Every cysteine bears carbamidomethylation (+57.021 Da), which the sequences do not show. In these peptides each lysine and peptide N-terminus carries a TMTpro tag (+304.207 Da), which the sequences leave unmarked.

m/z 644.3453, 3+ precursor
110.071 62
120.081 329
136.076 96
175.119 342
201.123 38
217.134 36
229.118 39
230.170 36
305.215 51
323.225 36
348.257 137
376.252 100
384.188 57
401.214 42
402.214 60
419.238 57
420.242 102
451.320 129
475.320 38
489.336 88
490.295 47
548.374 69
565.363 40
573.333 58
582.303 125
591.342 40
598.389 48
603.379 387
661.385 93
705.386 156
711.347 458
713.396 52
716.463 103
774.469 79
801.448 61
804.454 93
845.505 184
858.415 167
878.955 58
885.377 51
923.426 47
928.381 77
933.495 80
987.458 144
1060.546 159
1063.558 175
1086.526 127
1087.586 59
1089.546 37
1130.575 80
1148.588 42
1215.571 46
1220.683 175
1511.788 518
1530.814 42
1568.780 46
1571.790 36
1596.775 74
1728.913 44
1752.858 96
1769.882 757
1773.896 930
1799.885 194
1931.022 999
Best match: DLQLVLPDYFPER with a sodium ion in place of a proton (+21.982 Da) (unlocalised), high
Measured neutral mass: 1930.014 Da
Peak assignments: Imm-F at 120.08 | Imm-Y at 136.08 | y1+ at 175.12 | cleaved tag at 305.22 | y3-NH3+ at 384.19 | y3+ at 401.21 | b1+ at 420.24 | b3+ at 661.39 | y5+ at 711.35 | b4+ at 774.47 | y7-NH3+ at 928.38 | b8+ at 1220.68 | y12+ at 1511.79 | b10+ at 1530.81 | parent+ at 1931.02

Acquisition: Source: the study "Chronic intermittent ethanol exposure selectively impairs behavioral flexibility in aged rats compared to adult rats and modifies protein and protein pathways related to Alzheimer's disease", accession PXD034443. The sample is from Rattus norvegicus. Experimental condition: material: hippocampus; time: aged (70 weeks old at start); tmt mix: ethanol gavage and water gavage rats; fraction: 3. The proteins underwent trypsin digestion. Recorded on Q Exactive HF.